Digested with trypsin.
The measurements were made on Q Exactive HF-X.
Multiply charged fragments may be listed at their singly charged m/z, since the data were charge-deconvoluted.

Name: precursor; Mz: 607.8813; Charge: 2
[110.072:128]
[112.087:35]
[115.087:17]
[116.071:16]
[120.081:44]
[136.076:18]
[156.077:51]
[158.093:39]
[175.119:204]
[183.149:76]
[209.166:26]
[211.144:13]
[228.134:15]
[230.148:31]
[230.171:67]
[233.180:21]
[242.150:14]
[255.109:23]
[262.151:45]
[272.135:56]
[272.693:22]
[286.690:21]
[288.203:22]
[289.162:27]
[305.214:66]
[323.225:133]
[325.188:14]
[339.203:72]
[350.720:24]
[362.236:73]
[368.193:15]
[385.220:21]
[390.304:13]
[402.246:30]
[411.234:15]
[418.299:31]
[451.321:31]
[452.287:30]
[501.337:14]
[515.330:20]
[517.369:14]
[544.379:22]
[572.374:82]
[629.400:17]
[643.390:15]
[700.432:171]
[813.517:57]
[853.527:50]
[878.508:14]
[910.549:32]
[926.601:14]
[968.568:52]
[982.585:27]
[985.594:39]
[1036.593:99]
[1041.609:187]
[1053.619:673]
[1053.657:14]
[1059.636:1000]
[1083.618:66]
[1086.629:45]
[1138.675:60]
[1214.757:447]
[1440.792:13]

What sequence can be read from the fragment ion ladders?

The precursor sits at m/z 607.8813 with charge 2+, so the neutral mass is 1213.748 Da.

Series: y; read from: C-terminus; start: water plus a proton (19.018):
y1 175.119: +156.101 = R
y2 289.162: +114.043 = N
y3 402.246: +113.084 = L/I
y4 515.330: +113.084 = L/I
y5 643.390: +128.060 = Q
y7 853.527: +210.137 = a gap consistent with L/I + P
Gap between the last y ion and the whole peptide (MH+): 361.23 = G with the terminal +304.21

b series, N-terminal residue first, counted from a proton (1.007):
b1 362.236: +361.229 = G with the terminal +304.21
b3 572.374: +210.138 = a gap consistent with L/I + P
b4 700.432: +128.058 = Q
b5 813.517: +113.085 = L/I
b6 926.601: +113.084 = L/I
From the final b ion to the full peptide (MH+, water subtracted): 270.14 = a gap consistent with N + R

The steps fix (tmtpro)-G(210.138 Da)QLLNR, where a mass stands for residues that they leave open. I and L are not distinguished.

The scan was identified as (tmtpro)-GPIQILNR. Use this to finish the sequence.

Gap 210.138 -> PI (210.137)
Peptide mass: 1213.747 Da (calculated).

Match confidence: 0.99
Fragment annotation:
1214.76,precursor
175.12,y1
700.43,b4
572.37,b3
362.24,b1
305.21,intact tag
813.52,b5
272.14,y2-NH3
853.53,y7
158.09,y1-NH3
112.09,R-NH3 immonium
402.25,y3
289.16,y2
544.38,a3
385.22,y3-NH3
515.33,y4
643.39,y5
926.60,b6